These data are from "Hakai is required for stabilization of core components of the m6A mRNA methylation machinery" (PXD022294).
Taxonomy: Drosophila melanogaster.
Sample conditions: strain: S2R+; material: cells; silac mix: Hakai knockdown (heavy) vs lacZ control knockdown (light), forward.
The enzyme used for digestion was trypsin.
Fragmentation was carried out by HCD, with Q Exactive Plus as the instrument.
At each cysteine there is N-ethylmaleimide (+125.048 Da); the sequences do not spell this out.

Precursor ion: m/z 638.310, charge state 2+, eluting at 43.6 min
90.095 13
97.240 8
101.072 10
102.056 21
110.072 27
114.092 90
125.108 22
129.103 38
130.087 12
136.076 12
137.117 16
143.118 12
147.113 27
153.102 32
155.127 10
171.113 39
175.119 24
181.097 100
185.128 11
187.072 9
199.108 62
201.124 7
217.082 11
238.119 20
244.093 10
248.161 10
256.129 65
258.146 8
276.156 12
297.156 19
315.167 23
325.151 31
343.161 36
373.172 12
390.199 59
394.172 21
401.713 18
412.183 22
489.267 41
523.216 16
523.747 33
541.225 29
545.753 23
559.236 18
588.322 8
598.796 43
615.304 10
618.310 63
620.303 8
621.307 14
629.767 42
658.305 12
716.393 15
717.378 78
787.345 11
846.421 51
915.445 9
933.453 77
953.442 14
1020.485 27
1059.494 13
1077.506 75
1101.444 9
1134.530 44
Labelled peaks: y1 (147.113); y2 (276.156); y3 (390.199); y4 (489.267); y5 (618.310); y6 (717.378); y7 (846.421); y8 (933.453); y9 (1020.485); y10 (1077.506); y11 (1134.530); b2 (199.108); b3 (256.129); b4 (343.161); b6 (559.236); b7 (658.305); b8 (787.345); y1-18 (129.103); y1-17 (130.087); y2-18 (258.146); y3-17 (373.172); y8-18 (915.445); y10-18 (1059.494); b2-18 (181.097); b3-18 (238.119); b4-18 (325.151); b5-18 (412.183); b6-18 (541.225); a1 (114.092); a2 (171.113); a4 (315.167); int. SE (217.082); int. NE (244.093); immonium E (102.056)
Ranking: {"[Acetyl]-VGGSSEVEVNEK": "90%"}
Modified residues: acetylation on the N-terminus; Formula: C52H86N14O23; Theoretical neutral mass: 1274.5990 Da; Intensity explained: 71%; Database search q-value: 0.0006; Source protein: Heat shock protein 60A (Hsp60A, O02649); Location: 402-413; Order not fixed by the main ion series: none